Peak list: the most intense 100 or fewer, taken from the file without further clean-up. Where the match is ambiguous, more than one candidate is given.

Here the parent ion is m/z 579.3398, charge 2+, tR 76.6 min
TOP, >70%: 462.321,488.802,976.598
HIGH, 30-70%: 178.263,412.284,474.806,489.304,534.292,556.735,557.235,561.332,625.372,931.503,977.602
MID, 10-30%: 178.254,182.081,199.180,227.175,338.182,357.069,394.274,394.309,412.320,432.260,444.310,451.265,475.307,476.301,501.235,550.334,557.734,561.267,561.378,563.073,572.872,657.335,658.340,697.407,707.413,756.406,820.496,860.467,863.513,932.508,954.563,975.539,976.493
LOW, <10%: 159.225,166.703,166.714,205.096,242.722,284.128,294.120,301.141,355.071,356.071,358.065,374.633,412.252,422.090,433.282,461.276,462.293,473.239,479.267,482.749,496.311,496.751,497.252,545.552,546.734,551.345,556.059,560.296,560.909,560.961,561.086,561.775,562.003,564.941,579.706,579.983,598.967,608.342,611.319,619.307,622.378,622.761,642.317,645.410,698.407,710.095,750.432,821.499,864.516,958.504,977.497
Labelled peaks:
* 488.802 = b8++
* 976.598 = b8
* 931.503 = y7
* 489.304 = b8++ 13C
* 977.602 = b8 13C
* 697.407 = y5
* 182.081 = y1
* 932.508 = y7 13C
* 338.182 = y2
* 451.265 = y3
* 550.334 = y4
* 227.175 = b2
* 820.496 = b7
* 860.467 = y6
* 707.413 = b6
* 199.180 = a2
* 698.407 = y5 13C
* 608.342 = b5
* 461.276 = b4
* 821.499 = b7 13C
* 433.282 = a4
Potential peptides:
* LIAYFVLRY, 99%
Modified residues: none; Mass error: +0.5 ppm; Intensity explained: 38%; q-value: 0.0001; Protein match: ATP-binding cassette sub-family G member 1 (ABCG1, P45844); Residues: 664-672; Organism: Homo sapiens

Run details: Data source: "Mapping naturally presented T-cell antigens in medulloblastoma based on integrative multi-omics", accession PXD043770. This sample is of Homo sapiens origin. The peptides under study were measured in the absence of a protease digestion step. Precursors were fragmented using CID; instrument: Orbitrap Fusion Lumos.